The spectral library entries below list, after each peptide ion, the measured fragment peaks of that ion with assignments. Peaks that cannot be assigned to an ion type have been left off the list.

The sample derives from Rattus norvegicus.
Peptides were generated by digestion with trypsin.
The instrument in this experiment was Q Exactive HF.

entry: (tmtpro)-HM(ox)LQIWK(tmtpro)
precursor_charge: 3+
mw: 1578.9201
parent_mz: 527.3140
data:
  110.071: 16.6  # immonium H
  159.092: 10.8  # immonium W
  214.155: 4.3  # internal LQ-CO
  221.640: 31.0  # b1^2
  242.150: 4.3  # internal LQ
  305.214: 16.2  # intact tag
  389.185: 2.7  # internal M(ox)LQ
  414.279: 12.1  # a1
  442.273: 60.9  # b1
  451.320: 70.4  # y1
  525.310: 29.5  # b2-CH4SO
  589.309: 100.0  # b2
  620.372: 11.4  # y2-NH3
  637.398: 84.1  # y2
  674.398: 21.4  # a3
  702.393: 42.7  # b3
  750.484: 23.5  # y3
  766.453: 28.2  # b4-CH4SO
  802.456: 11.0  # a4
  830.451: 32.3  # b4
  861.516: 9.1  # y4-NH3
  878.540: 6.9  # y4
Posterior probability: 90%
Lower-ranked matches: (tmtpro)-HM(ox)LQLWK(tmtpro) (confidence 5%)

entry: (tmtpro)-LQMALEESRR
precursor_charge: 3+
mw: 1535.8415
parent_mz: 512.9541
data:
  112.087: 9.0  # immonium R-NH3
  175.119: 41.9  # y1
  209.630: 9.8  # y3^2
  305.214: 14.5  # intact tag
  390.304: 4.9  # a1
  401.225: 6.5  # y3-NH3
  418.252: 6.6  # y3
  418.298: 28.6  # b1
  518.362: 4.6  # a2
  530.268: 11.5  # y4-NH3
  546.357: 67.1  # b2
  547.294: 15.3  # y4
  551.279: 8.8  # y9-H2O^2
  649.402: 4.5  # a3
  659.310: 21.7  # y5-NH3
  676.338: 12.9  # y5
  677.397: 29.6  # b3
  748.435: 24.9  # b4
  772.394: 21.6  # y6-NH3
  789.422: 17.3  # y6
  843.431: 23.6  # y7-NH3
  860.458: 15.9  # y7
  861.520: 4.2  # b5
  974.472: 19.4  # y8-NH3
  991.498: 9.3  # y8
  1102.531: 23.7  # y9-NH3
  1119.554: 18.8  # y9
  1536.848: 100.0  # parent
Posterior probability: 99%

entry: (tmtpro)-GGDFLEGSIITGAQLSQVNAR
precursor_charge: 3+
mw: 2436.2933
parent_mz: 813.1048
data:
  120.081: 9.7  # immonium F
  159.076: 3.6  # internal TG
  175.119: 9.4  # y1
  200.103: 2.5  # internal AQ
  215.139: 6.1  # internal IT
  230.114: 3.0  # internal TGA
  243.134: 5.3  # internal LE
  246.156: 4.3  # y2
  257.125: 2.8  # internal GAQ
  343.173: 3.4  # y3-NH3
  358.172: 4.6  # internal TGAQ
  360.199: 11.1  # y3
  459.268: 11.0  # y4
  534.286: 20.2  # b3
  587.326: 11.3  # y5
  653.360: 3.2  # a4
  657.331: 2.4  # y6-NH3
  674.358: 45.6  # y6
  681.353: 85.3  # b4
  766.442: 4.6  # a5
  787.442: 34.7  # y7
  794.437: 97.9  # b5
  897.489: 3.8  # y8-H2O
  898.473: 5.8  # y8-NH3
  915.501: 27.8  # y8
  923.480: 53.5  # b6
  980.501: 27.0  # b7
  986.539: 21.0  # y9
  1026.534: 5.4  # y10-NH3
  1039.539: 13.3  # a8
  1043.560: 81.4  # y10
  1049.523: 100.0  # b8-H2O
  1067.534: 48.9  # b8
  1126.599: 2.6  # y11-H2O
  1127.582: 5.8  # y11-NH3
  1144.608: 88.9  # y11
  1152.624: 5.7  # a9
  1162.607: 23.0  # b9-H2O
  1180.617: 22.8  # b9
  1240.669: 3.4  # y12-NH3
  1257.692: 55.7  # y12
  1293.702: 10.0  # b10
  1370.775: 5.5  # y13
  1394.749: 6.1  # b11
  1433.761: 3.3  # b12-H2O
  1514.829: 3.7  # y15
Posterior probability: 99%

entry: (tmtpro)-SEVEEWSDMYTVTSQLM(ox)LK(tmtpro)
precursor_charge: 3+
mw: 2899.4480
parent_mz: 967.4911
data:
  136.076: 14.2  # immonium Y
  159.092: 35.1  # immonium W
  173.129: 3.0  # internal TV-CO
  201.123: 4.8  # internal TV
  216.098: 3.7  # internal SQ
  247.108: 3.0  # internal YT-H2O
  261.128: 2.4  # internal LM(ox)
  265.118: 2.9  # internal YT
  302.171: 2.9  # internal TVT
  305.215: 4.9  # intact tag
  371.135: 4.2  # internal WSD-H2O
  389.146: 6.0  # internal WSD
  392.247: 2.8  # b1
  451.320: 42.4  # y1
  521.289: 7.1  # b2
  564.404: 29.4  # y2
  620.358: 17.8  # b3
  647.442: 20.8  # y3-CH4SO
  711.440: 28.5  # y3
  749.401: 31.9  # b4
  760.526: 17.5  # y4-CH4SO
  824.524: 20.7  # y4
  850.447: 3.5  # a5
  860.434: 2.6  # b5-H2O
  878.443: 100.0  # b5
  888.585: 4.7  # y5-CH4SO
  952.584: 6.9  # y5
  975.617: 11.8  # y6-CH4SO
  1036.528: 9.4  # a6
  1039.615: 13.0  # y6
  1046.512: 2.6  # b6-H2O
  1064.523: 45.2  # b6
  1076.666: 13.2  # y7-CH4SO
  1133.545: 4.2  # b7-H2O
  1140.663: 14.7  # y7
  1151.556: 16.5  # b7
  1175.734: 3.0  # y8-CH4SO
  1239.732: 3.7  # y8
  1248.571: 10.4  # b8-H2O
  1266.583: 57.5  # b8
  1276.783: 3.0  # y9-CH4SO
  1340.778: 3.6  # y9
  1379.612: 2.7  # b9-H2O
  1397.623: 26.2  # b9
  1532.689: 2.7  # a10
  1560.686: 12.1  # b10
  1643.723: 12.1  # b11-H2O
  1661.732: 11.2  # b11
  1742.790: 4.2  # b12-H2O
Posterior probability: 99%

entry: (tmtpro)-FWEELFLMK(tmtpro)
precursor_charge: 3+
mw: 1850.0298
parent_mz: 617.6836
data:
  120.081: 59.1  # immonium F
  159.092: 4.0  # immonium W
  233.165: 7.7  # internal LF-CO
  259.093: 3.3  # internal EE
  261.160: 3.3  # internal LF
  288.134: 5.0  # internal WE-CO
  305.214: 7.8  # intact tag
  316.129: 22.1  # internal WE
  451.320: 66.4  # y1
  452.283: 17.9  # b1
  582.361: 56.3  # y2
  638.361: 15.8  # b2
  695.445: 20.9  # y3
  767.405: 36.7  # b3
  842.511: 10.0  # y4
  868.452: 9.0  # a4
  896.447: 100.0  # b4
  981.537: 6.5  # a5
  1009.532: 45.2  # b5
  1156.601: 9.6  # b6
Posterior probability: 99%